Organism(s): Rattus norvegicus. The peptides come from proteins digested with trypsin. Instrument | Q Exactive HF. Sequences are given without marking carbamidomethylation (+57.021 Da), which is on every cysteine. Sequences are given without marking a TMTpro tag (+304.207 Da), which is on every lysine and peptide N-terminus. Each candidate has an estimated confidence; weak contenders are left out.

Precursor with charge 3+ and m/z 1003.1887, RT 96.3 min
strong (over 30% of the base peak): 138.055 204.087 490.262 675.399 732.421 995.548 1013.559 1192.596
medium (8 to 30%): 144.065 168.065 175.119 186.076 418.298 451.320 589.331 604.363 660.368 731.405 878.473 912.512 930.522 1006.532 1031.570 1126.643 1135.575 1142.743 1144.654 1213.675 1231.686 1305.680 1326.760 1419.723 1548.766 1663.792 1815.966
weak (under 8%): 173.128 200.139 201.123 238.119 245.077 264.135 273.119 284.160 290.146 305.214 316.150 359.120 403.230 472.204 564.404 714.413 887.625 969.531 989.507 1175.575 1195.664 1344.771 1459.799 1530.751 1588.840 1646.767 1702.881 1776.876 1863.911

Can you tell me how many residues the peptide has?
A total of 26 residues.

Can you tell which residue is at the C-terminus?
Arginine (R)

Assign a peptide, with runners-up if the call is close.
  LGEAGPTTLSIDENIGEQFAAVSIDR, probability 99%

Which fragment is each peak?
173.128 [int LS-CO], 175.119 [y1], 201.123 [int LS], 245.077 [int DE], 273.119 [y2-NH3], 290.146 [y2], 305.214 [intact tag], 316.150 [int SID], 359.120 [int DEN], 403.230 [y3], 418.298 [b1], 472.204 [int IDEN], 490.262 [y4], 589.331 [y5], 604.363 [b3], 660.368 [y6], 675.399 [b4], 714.413 [b5-H2O], 731.405 [y7], 732.421 [b5], 878.473 [y8], 912.512 [b7-H2O], 930.522 [b7], 989.507 [y9-NH3], 1006.532 [y9], 1013.559 [b8-H2O], 1031.570 [b8], 1126.643 [b9-H2O], 1135.575 [y10], 1144.654 [b9], 1175.575 [y11-NH3], 1192.596 [y11], 1213.675 [b10-H2O], 1231.686 [b10], 1305.680 [y12], 1326.760 [b11-H2O], 1344.771 [b11], 1419.723 [y13], 1459.799 [b12], 1530.751 [y14-H2O], 1548.766 [y14], 1588.840 [b13], 1646.767 [y15-NH3], 1663.792 [y15], 1702.881 [b14], 1776.876 [y16], 1815.966 [b15], 1863.911 [y17]

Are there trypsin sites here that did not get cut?
No.

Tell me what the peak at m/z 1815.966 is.
At m/z 1815.966 the ion is b15, which denotes the first 15 residues (LGEAGPTTLSIDENI), charge 1+.